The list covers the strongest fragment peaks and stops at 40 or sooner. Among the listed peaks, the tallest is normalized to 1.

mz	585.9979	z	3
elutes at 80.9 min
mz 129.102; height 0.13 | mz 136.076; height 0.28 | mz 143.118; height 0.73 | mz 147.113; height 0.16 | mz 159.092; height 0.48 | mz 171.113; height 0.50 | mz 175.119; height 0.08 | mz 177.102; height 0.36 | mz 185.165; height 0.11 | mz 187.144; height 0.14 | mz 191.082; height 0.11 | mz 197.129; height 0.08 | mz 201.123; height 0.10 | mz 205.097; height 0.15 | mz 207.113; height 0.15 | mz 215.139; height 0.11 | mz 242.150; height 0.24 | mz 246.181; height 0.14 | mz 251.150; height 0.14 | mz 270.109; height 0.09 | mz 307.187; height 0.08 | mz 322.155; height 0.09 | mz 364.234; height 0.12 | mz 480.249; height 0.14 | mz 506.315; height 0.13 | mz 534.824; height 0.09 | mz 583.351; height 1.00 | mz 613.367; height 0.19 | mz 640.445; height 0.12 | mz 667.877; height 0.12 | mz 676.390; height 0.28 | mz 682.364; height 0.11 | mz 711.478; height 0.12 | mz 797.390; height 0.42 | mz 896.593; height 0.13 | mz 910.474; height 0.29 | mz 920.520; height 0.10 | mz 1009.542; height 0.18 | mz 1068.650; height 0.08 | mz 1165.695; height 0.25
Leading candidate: GLAYWPGDGKAPALIVK - 99%
PTMs: none | Formula: C84H130N20O21 | Calculated mass: 1754.9719 Da | Precursor error: -0.0 ppm | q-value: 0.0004 | Observed mass: 1754.972 Da | Order not fixed by the main ion series: G1-L2, G9-K10, P12-I15
Annotation:
mz 129.102; height 0.13; id y1-H2O | mz 136.076; height 0.28; id immonium Y | mz 143.118; height 0.73; id a2 | mz 147.113; height 0.16; id y1 | mz 159.092; height 0.48; id immonium W | mz 171.113; height 0.50; id b2 | mz 175.119; height 0.08; id n/a | mz 177.102; height 0.36; id n/a | mz 185.165; height 0.11; id n/a | mz 187.144; height 0.14; id n/a | mz 191.082; height 0.11; id n/a | mz 197.129; height 0.08; id n/a | mz 201.123; height 0.10; id n/a | mz 205.097; height 0.15; id n/a | mz 207.113; height 0.15; id n/a | mz 215.139; height 0.11; id n/a | mz 242.150; height 0.24; id b3 | mz 246.181; height 0.14; id y2 | mz 251.150; height 0.14; id n/a | mz 270.109; height 0.09; id int. PGD | mz 307.187; height 0.08; id n/a | mz 322.155; height 0.09; id n/a | mz 364.234; height 0.12; id n/a | mz 480.249; height 0.14; id n/a | mz 506.315; height 0.13; id y10²⁺ | mz 534.824; height 0.09; id y11²⁺ | mz 583.351; height 1.00; id y12²⁺ | mz 613.367; height 0.19; id n/a | mz 640.445; height 0.12; id y6 | mz 667.877; height 0.12; id y13-NH3²⁺ | mz 676.390; height 0.28; id y13²⁺ | mz 682.364; height 0.11; id n/a | mz 711.478; height 0.12; id y7 | mz 797.390; height 0.42; id n/a | mz 896.593; height 0.13; id y9 | mz 910.474; height 0.29; id n/a | mz 920.520; height 0.10; id n/a | mz 1009.542; height 0.18; id n/a | mz 1068.650; height 0.08; id y11 | mz 1165.695; height 0.25; id y12

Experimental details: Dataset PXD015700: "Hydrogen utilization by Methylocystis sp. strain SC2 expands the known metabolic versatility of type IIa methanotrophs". Sample origin: Methylocystis hydrogenophila. Cell pellets lysed by sonication in 2% sodium deoxycholate with TCEP at 95 °C, alkylated with iodoacetamide, digested with LysC and trypsin, SDC removed with TFA, C18 desalted; label-free LC-MS/MS on Q Exactive. Conditions of this sample: strain: SC2; material: cells. Protease for the digest: trypsin. Spectra were acquired on Q Exactive.